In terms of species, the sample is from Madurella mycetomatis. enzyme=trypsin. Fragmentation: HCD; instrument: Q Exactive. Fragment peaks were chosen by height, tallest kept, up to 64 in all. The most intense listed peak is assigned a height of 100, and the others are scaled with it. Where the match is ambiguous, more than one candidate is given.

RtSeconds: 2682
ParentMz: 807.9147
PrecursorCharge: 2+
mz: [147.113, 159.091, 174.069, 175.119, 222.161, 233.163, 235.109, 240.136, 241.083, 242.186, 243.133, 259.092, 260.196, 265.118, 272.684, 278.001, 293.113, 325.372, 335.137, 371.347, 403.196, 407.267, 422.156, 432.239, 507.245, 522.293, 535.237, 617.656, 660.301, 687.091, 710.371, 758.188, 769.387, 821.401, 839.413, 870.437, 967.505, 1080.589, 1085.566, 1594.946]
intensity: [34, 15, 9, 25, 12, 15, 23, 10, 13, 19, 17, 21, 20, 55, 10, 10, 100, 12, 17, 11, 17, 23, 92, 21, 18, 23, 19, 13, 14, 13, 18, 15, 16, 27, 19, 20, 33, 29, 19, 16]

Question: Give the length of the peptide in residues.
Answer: It has 13 residues.

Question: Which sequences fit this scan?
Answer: YEEIIKETSN(+0.98)FIK
Estimated probability: 0.98

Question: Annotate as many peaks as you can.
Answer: 293.113: b2 | 422.156: b3 | 265.118: a2 | 147.113: y1 | 967.505: y8 | 1080.589: y9 | 821.401: y7-H2O | 407.267: y3 | 522.293: y4 | 259.092: internal EE | 260.196: y2 | 242.186: y2-H2O | 839.413: y7 | 535.237: b4 | 710.371: y6 | 507.245: a4 | 243.133: internal EI | 241.083: internal EE-H2O

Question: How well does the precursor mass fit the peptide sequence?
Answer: theoretical_mz=807.9167; error=-2.5 ppm.

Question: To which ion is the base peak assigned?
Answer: m/z 293.113 corresponds to b2, i.e. the first 2 residues (YE), charge 1+.

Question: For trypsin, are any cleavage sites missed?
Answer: Missed after K6; count 1.

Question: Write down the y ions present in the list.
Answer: y1, y2, y3, y4, y6, y7, y8 and y9.